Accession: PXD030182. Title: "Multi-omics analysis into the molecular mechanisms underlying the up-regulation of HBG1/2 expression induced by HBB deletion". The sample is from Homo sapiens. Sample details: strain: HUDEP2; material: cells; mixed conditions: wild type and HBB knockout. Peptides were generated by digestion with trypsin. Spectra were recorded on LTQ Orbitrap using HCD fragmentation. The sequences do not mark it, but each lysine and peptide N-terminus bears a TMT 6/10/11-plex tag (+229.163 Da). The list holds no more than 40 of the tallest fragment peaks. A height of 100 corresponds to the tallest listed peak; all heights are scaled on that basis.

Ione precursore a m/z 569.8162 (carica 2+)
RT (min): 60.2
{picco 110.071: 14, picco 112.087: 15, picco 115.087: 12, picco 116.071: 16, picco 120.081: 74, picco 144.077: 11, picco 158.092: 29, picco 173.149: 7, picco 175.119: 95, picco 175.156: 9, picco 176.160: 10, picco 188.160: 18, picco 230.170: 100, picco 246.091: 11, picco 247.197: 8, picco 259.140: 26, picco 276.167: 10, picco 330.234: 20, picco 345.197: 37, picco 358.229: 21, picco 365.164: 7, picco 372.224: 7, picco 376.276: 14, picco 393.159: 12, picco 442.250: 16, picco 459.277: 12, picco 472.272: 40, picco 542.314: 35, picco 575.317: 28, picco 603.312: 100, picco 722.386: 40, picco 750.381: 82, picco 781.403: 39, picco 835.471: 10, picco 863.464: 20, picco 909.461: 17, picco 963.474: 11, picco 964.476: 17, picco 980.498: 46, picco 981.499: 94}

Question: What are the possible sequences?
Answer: QGGMFLTR (0.99)

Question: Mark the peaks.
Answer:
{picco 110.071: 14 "none", picco 112.087: 15 "imm(R-NH3)", picco 115.087: 12 "none", picco 116.071: 16 "none", picco 120.081: 74 "imm(F)", picco 144.077: 11 "none", picco 158.092: 29 "y1-NH3", picco 173.149: 7 "none", picco 175.119: 95 "y1", picco 175.156: 9 "none", picco 176.160: 10 "none", picco 188.160: 18 "none", picco 230.170: 100 "tag ion", picco 246.091: 11 "internal GGM", picco 247.197: 8 "none", picco 259.140: 26 "y2-NH3", picco 276.167: 10 "y2", picco 330.234: 20 "a1", picco 345.197: 37 "none", picco 358.229: 21 "b1", picco 365.164: 7 "none", picco 372.224: 7 "y3-NH3", picco 376.276: 14 "none", picco 393.159: 12 "internal GGMF", picco 442.250: 16 "none", picco 459.277: 12 "none", picco 472.272: 40 "b3", picco 542.314: 35 "none", picco 575.317: 28 "a4", picco 603.312: 100 "b4", picco 722.386: 40 "a5", picco 750.381: 82 "b5", picco 781.403: 39 "y7", picco 835.471: 10 "a6", picco 863.464: 20 "b6", picco 909.461: 17 "none", picco 963.474: 11 "none", picco 964.476: 17 "none", picco 980.498: 46 "none", picco 981.499: 94 "none"}

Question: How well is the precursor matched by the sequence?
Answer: m/z (calc) = 569.8157; error = +1.0 ppm.